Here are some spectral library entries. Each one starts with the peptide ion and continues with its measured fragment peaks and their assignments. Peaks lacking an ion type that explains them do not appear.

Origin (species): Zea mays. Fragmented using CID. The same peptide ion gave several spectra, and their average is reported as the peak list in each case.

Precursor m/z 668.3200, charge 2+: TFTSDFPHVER
  221.12 (30) a2
  249.12 (16) b2
  286.10 (4) internal-TSD-H2O
  304.11 (6) internal-TSD
  304.16 (9) y2
  319.17 (3) y5²⁺
  332.15 (4) b3-H2O
  350.16 (11) b3
  392.70 (4) y6²⁺
  403.22 (10) y3
  419.18 (5) b4-H2O
  450.22 (3) y7²⁺
  493.73 (7) y8²⁺
  534.21 (12) b5-H2O
  535.25 (7) y9-H2O²⁺
  540.28 (14) y4
  544.25 (34) y9²⁺
  552.22 (13) b5
  608.78 (6) y10-H2O²⁺
  617.79 (16) y10²⁺
  620.30 (6) y5-NH3
  637.33 (100) y5
  659.30 (29) precursor-H2O²⁺
  671.29 (5) a6
  681.28 (8) b6-H2O
  699.29 (6) b6
  767.37 (3) y6-NH3
  784.40 (49) y6
  899.42 (31) y7
  933.40 (5) b8
  968.44 (3) y8-H2O
  969.44 (3) y8-NH3
  986.45 (54) y8
  1004.47 (2) a9
  1032.46 (4) b9
  1069.49 (5) y9-H2O
  1070.49 (6) y9-H2O M+1
  1087.50 (76) y9
  1161.51 (3) b10
  1234.57 (3) y10
Estimated probability: 99%

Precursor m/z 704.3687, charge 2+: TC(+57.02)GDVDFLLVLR
  262.08 (33) b2
  288.20 (14) y2
  333.08 (12) internal-C(+57.02)GD
  387.26 (24) y3
  432.15 (6) internal-C(+57.02)GDV
  434.13 (37) b4
  500.35 (42) y4
  505.20 (18) a5
  515.18 (6) b5-H2O
  533.19 (13) b5
  613.43 (33) y5
  648.22 (13) b6
  653.84 (39) y11²⁺
  695.35 (14) precursor-H2O²⁺
  695.85 (15) precursor-NH3²⁺
  760.50 (51) y6
  777.28 (6) b7-H2O
  795.29 (8) b7
  875.52 (100) y7
  908.38 (7) b8
  974.59 (42) y8
  1089.62 (23) y9
  1146.64 (94) y10
Estimated probability: 99%

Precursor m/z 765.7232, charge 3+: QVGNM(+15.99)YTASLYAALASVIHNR
  268.12 (7) b3-NH3
  354.19 (5) y6-H2O²⁺
  382.17 (21) b4-NH3
  426.21 (18) y3
  455.26 (13) y8²⁺
  490.78 (9) y9²⁺
  539.29 (45) y4
  638.36 (18) y5
  707.88 (20) y13²⁺
  708.39 (21) y13²⁺ M+1
  725.39 (69) y6
  743.40 (20) y14²⁺
  793.92 (34) y15²⁺
  796.43 (100) y7
  875.45 (35) y16²⁺
  909.52 (40) y8
  980.55 (36) y9
  997.00 (6) y18-H2O²⁺
  1051.59 (36) y10
  1214.65 (14) y11
Estimated probability: 99%

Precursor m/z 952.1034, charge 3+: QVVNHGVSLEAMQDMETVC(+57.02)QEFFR
  469.25 (23) y3
  567.79 (22) b11²⁺
  598.29 (23) y4
  633.31 (13) b12²⁺
  697.34 (15) b13²⁺
  726.35 (23) y5
  734.39 (10) b7
  746.34 (10) b14-NH3²⁺
  754.85 (44) b14²⁺
  884.90 (20) b16²⁺
  885.39 (25) b16²⁺ M+1
  886.38 (100) y6
  926.90 (18) b17-NH3²⁺
  935.42 (22) b17²⁺
  946.09 (28) precursor-H2O³⁺
  975.95 (17) b18-H2O²⁺
  984.95 (13) b18²⁺
  985.44 (38) y7
  1063.55 (10) b10
  1086.49 (30) y8
  1134.59 (20) b11
  1215.54 (21) y9
Estimated probability: 99%